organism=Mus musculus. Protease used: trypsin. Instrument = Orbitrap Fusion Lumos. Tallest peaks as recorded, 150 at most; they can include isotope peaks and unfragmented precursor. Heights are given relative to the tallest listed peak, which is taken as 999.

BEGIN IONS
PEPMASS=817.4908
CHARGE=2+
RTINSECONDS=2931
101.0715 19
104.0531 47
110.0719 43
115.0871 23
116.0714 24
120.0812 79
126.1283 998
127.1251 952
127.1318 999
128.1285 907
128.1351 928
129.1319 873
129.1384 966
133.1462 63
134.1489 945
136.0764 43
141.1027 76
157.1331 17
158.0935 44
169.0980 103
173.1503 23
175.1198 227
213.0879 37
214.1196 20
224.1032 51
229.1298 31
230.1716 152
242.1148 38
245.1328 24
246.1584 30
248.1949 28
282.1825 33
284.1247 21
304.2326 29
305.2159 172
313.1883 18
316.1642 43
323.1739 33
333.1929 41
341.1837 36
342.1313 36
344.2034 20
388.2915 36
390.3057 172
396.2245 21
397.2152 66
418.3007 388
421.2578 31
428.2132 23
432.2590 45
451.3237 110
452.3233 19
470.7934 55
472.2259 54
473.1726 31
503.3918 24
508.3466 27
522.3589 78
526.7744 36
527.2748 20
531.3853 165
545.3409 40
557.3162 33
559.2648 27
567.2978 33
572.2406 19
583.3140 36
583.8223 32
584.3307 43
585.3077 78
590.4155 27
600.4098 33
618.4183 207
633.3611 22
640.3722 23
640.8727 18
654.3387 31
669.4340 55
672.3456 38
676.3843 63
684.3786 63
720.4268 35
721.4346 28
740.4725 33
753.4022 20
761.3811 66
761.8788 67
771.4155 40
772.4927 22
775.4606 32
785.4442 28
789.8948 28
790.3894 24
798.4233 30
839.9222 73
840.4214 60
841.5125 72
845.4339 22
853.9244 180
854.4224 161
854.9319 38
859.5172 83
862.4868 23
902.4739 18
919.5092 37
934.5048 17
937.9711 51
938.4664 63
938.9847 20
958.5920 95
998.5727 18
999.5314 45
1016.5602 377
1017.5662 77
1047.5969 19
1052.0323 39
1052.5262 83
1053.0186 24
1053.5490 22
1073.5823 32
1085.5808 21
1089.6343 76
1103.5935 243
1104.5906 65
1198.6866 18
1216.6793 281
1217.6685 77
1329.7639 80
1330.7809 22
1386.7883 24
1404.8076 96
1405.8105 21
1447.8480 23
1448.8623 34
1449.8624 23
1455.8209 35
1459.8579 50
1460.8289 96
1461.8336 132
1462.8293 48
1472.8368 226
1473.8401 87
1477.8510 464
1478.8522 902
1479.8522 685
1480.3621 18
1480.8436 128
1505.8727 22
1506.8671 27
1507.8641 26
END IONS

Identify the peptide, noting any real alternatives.
[TMTpro]-LLSPGSVMLVSAR [very strong, 99%]

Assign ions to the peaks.
mz,ion
175.1198,y1
246.1584,y2
333.1929,y3
432.2590,y4
545.3409,y5
676.3843,y6
775.4606,y7
862.4868,y8
919.5092,y9
1016.5602,y10
1103.5935,y11
1216.6793,y12
418.3007,b1
531.3853,b2
618.4183,b3
772.4927,b5
859.5172,b6
958.5920,b7
1089.6343,b8
1459.8579,b12
158.0935,y1-NH3
229.1298,y2-NH3
316.1642,y3-NH3
902.4739,y9-NH3
999.5314,y10-NH3
1085.5808,y11-H2O
600.4098,b3-H2O
841.5125,b6-H2O
390.3057,a1
503.3918,a2
224.1032,int(SPG-H2O)
242.1148,int(SPG)
341.1837,int(PGSV)
344.2034,int(VML)
472.2259,int(PGSVM)
585.3077,int(PGSVML)
104.0531,immonium M
305.2159,whole tag
126.1283,reporter
127.1251,reporter
127.1318,reporter
128.1285,reporter
128.1351,reporter
129.1319,reporter
129.1384,reporter
133.1462,reporter
134.1489,reporter
1017.5662,y10 iso1
1104.5906,y11 iso1

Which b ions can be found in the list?
b1, b2, b3, b5, b6, b7, b8 and b12.

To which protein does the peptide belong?
Sepiapterin reductase (Spr, Q64105), residues 31 to 43.

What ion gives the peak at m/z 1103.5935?
Ion y11 is the peak at m/z 1103.5935: the last 11 residues (SPGSVMLVSAR), charge 1+.